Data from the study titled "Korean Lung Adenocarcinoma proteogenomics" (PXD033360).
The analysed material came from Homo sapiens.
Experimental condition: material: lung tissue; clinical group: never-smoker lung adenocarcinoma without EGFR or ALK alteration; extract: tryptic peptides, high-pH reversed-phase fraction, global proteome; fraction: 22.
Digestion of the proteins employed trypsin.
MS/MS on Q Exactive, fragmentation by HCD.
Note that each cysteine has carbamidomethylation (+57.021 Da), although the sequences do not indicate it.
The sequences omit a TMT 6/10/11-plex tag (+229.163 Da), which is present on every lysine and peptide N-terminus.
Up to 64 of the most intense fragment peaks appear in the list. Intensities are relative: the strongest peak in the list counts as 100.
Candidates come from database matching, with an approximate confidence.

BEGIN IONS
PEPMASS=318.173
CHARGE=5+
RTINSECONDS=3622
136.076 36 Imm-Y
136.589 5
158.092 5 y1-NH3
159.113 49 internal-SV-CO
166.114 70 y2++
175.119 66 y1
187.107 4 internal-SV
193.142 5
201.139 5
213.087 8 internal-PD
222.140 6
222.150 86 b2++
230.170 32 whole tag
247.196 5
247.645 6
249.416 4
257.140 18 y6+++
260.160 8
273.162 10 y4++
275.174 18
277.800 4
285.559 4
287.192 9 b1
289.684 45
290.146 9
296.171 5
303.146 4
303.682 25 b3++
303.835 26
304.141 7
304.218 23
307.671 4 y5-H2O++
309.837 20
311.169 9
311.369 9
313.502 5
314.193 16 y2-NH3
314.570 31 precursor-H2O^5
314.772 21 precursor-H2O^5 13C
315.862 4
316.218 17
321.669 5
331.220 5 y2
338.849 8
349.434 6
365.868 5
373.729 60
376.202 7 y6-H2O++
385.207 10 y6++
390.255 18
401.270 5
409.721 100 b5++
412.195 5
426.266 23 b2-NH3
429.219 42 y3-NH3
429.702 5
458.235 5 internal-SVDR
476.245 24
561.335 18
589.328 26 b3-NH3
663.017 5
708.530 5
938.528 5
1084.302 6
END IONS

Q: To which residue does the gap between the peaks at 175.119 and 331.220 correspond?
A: The residue mass of arginine (R) is 156.101, which matches the gap of 156.101.

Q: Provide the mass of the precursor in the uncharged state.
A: With 1.00728 as the proton mass, (m/z − 1.00728) × 5 = 1585.829 Da.

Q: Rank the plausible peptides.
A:
  GRYPDHSVDRR (confidence 99%)

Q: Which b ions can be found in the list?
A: b1, b2, b3 and b5.